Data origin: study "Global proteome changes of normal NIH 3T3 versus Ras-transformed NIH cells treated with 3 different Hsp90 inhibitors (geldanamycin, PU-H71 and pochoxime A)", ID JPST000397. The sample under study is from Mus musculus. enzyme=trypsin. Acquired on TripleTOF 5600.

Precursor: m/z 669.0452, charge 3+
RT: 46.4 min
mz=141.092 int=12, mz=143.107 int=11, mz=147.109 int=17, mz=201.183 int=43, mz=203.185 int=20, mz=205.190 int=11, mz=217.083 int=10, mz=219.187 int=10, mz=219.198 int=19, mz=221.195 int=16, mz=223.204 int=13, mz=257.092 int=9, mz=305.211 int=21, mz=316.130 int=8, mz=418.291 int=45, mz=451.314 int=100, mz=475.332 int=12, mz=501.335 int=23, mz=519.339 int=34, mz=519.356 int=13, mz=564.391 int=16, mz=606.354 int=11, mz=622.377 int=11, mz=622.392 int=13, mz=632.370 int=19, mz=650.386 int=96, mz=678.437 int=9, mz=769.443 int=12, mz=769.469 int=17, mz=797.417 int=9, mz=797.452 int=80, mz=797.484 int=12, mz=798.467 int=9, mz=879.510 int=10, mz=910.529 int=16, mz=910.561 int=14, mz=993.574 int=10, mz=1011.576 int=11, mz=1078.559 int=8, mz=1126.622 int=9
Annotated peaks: 451.314 [y1+ +K(itraq8)], 564.391 [y2+ +I], 678.437 [y3+ +N], 879.510 [y5+ +SN], 418.291 [b1+ +(itraq8)-L], 519.339 [b2+ +T], 650.386 [b3+ +M], 797.452 [b4+ +F], 910.529 [b5+ +L], 1011.576 [b6+ +T], 1078.559 [y7-NH3+], 501.335 [b2-H2O+], 632.370 [b3-H2O+], 993.574 [b6-H2O+], 622.392 [a3+], 305.211 [whole tag]
Putative peptide: (itraq8)-LTMFLTDSNNIK(itraq8) (0.99)
Modifications: an iTRAQ 8-plex tag on the N-terminus and an iTRAQ 8-plex tag on K12; Molecular formula: C75[13C]14H149N21[15N]2O26S; Theoretical neutral mass: 2004.1175 Da; Cleavages seen: 10 of 11; From protein: Lysine--tRNA ligase (Kars1, Q99MN1); Protein positions: 552-563; Order not shown by the fragments: S8-N9